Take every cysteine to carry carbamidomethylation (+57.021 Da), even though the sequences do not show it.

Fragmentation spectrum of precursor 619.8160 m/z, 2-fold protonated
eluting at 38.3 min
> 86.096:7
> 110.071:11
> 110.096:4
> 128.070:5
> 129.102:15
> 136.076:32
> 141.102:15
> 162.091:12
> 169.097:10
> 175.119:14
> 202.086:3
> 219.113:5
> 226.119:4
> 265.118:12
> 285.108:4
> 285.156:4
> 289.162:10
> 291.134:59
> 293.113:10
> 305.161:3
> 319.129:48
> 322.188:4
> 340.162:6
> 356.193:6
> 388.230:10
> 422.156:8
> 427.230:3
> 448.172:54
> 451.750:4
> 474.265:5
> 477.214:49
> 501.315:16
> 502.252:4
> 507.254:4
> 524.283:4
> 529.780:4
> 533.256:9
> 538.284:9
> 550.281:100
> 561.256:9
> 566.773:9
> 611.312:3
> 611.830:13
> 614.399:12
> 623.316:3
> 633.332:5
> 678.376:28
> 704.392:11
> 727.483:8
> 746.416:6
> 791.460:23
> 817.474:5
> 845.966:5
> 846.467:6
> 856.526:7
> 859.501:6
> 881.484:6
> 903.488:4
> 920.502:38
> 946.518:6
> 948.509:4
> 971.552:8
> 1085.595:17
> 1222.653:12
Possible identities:
1. [+26.0157]-YEELKPMFR, 0.70
2. another sequence or form, 0.30
Observed mass: 1237.617 Da
Peak labels: immonium L/I = 86.096, immonium Y = 136.076, a(1) = 162.091, y(1) = 175.119, a(2) = 291.134, y(2)-NH3 = 305.161, b(2) = 319.129, y(2) = 322.188, b(3) = 448.172, y(7)-H2O 2+ = 451.750, y(4)-NH3 = 533.256, y(4) = 550.281, b(4) = 561.256, y(5) = 678.376, y(6) = 791.460, y(7) = 920.502

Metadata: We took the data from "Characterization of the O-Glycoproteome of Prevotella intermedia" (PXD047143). Organism(s): Prevotella intermedia ATCC 25611 = DSM 20706. Recorded for this sample: strain: ATCC 25611. Digested with trypsin. Data acquired on Orbitrap Fusion Lumos.